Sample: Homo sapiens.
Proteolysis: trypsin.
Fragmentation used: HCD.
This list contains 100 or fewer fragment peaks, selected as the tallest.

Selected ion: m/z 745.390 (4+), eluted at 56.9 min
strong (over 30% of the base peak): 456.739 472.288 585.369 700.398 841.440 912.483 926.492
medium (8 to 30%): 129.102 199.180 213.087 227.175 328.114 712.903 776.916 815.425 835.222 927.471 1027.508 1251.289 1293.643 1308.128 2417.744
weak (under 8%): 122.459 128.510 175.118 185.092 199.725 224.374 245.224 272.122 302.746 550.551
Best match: LLETKPEYHSLLQELGVDPDDLPVTR isolated at M+1 (confidence 0.90)
Modified residues: none | Elemental formula: C133H213N33O44 | Calculated mass: 2976.5444 Da | Bonds covered: 10 of 25 | Source protein: KICSTOR complex protein ITFG2 (ITFG2, Q969R8)
Peak identities: {"y1": 175.118, "int. DP-CO": 185.092, "a2": 199.180, "int. DP": 213.087, "b2": 227.175, "int. GVD": 272.122, "int. DPD": 328.114, "y8++": 456.739, "y4": 472.288, "y6": 700.398, "b13++": 776.916, "y7": 815.425, "b14++": 841.440, "y8": 912.483, "b16++": 926.492, "y9": 1027.508, "b23-NH3++": 1293.643}